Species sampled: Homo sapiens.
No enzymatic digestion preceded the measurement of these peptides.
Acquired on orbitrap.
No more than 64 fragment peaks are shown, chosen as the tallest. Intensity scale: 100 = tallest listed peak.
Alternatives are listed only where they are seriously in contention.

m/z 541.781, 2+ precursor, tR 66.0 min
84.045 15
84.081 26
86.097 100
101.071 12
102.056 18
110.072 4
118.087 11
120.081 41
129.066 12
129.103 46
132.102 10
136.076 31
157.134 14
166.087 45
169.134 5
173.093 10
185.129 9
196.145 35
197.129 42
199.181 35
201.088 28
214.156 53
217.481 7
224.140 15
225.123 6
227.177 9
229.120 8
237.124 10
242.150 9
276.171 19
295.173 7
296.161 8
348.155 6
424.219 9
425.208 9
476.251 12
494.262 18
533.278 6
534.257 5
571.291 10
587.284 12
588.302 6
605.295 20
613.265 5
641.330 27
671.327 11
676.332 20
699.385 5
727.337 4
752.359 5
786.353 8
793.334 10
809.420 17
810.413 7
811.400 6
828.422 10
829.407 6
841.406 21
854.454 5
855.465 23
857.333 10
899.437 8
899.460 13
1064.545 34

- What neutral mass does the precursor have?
  1081.547 Da. Working: subtract the proton mass 1.00728 from the m/z, then multiply by 2.

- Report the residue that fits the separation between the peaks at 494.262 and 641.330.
  A residue mass of 147.068, that of phenylalanine (F), matches the observed gap of 147.068.

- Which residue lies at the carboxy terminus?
  F = phenylalanine.

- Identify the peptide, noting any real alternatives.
  * QIAEFKEAF (0.99)

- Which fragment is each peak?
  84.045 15 E-H2O immonium
84.081 26 K-NH3 immonium
86.097 100 L/I immonium
101.071 12 a1
102.056 18 E immonium
110.072 4 n/a
118.087 11 n/a
120.081 41 F immonium
129.066 12 n/a
129.103 46 n/a
132.102 10 n/a
136.076 31 n/a
157.134 14 internal IA-CO
166.087 45 y1
169.134 5 n/a
173.093 10 internal AE-CO
185.129 9 internal IA
196.145 35 n/a
197.129 42 n/a
199.181 35 n/a
201.088 28 internal AE
214.156 53 a2
217.481 7 n/a
224.140 15 b2-H2O
225.123 6 b2-NH3
227.177 9 n/a
229.120 8 n/a
237.124 10 y2
242.150 9 b2
276.171 19 internal FK
295.173 7 b3-H2O
296.161 8 b3-NH3
348.155 6 y3-H2O
424.219 9 b4-H2O
425.208 9 b4-NH3
476.251 12 y4-H2O
494.262 18 y4
533.278 6 n/a
534.257 5 internal EFKE
571.291 10 b5-H2O
587.284 12 n/a
588.302 6 n/a
605.295 20 n/a
613.265 5 n/a
641.330 27 y5
671.327 11 n/a
676.332 20 n/a
699.385 5 b6-H2O
727.337 4 n/a
752.359 5 y6-H2O
786.353 8 n/a
793.334 10 n/a
809.420 17 n/a
810.413 7 n/a
811.400 6 n/a
828.422 10 b7-H2O
829.407 6 b7-NH3
841.406 21 y7
854.454 5 n/a
855.465 23 n/a
857.333 10 n/a
899.437 8 n/a
899.460 13 b8-H2O
1064.545 34 n/a

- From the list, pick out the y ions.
  y1, y2, y4, y5 and y7.

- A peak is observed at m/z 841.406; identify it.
  For m/z 841.406, the assignment is y7: the last 7 residues (AEFKEAF), charge 1+.

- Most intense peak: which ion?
  The signal at m/z 86.097 corresponds to L/I immonium, namely the immonium ion of leucine or isoleucine.